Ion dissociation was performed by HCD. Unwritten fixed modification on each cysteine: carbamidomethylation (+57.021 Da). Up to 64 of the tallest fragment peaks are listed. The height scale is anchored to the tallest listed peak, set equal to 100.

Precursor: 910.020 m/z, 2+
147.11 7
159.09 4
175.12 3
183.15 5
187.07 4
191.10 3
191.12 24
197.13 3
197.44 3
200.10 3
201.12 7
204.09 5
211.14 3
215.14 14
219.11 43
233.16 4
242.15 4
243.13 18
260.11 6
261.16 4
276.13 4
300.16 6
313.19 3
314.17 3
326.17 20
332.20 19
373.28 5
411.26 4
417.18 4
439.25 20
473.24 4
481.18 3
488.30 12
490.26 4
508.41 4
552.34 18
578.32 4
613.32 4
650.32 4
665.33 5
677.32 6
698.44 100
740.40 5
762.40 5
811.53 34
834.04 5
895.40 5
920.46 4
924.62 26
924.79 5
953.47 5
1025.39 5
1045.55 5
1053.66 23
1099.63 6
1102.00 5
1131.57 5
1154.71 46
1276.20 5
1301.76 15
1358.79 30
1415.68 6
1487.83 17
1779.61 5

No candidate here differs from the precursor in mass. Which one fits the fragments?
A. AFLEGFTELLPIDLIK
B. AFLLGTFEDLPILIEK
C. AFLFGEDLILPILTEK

Answer A: AFLEGFTELLPIDLIK. Ion matches (b and y): 14 for A, 4 for B and 6 for C.

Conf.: confident, 99%
Interpreted peaks: 147.11 is y1, 183.15 is LP-CO internal, 187.07 is EG internal, 191.12 is a2, 211.14 is LP internal, 215.14 is LE-CO internal, 219.11 is b2, 233.16 is FL-CO internal, 243.13 is LE internal, 261.16 is FL internal, 300.16 is LEG internal, 326.17 is PID internal, 332.20 is b3, 373.28 is y3, 439.25 is LPID internal, 488.30 is y4, 552.34 is PIDLI internal, 665.33 is b6, 698.44 is y6, 811.53 is y7, 924.62 is y8, 1053.66 is y9, 1154.71 is y10, 1301.76 is y11, 1358.79 is y12, 1487.83 is y13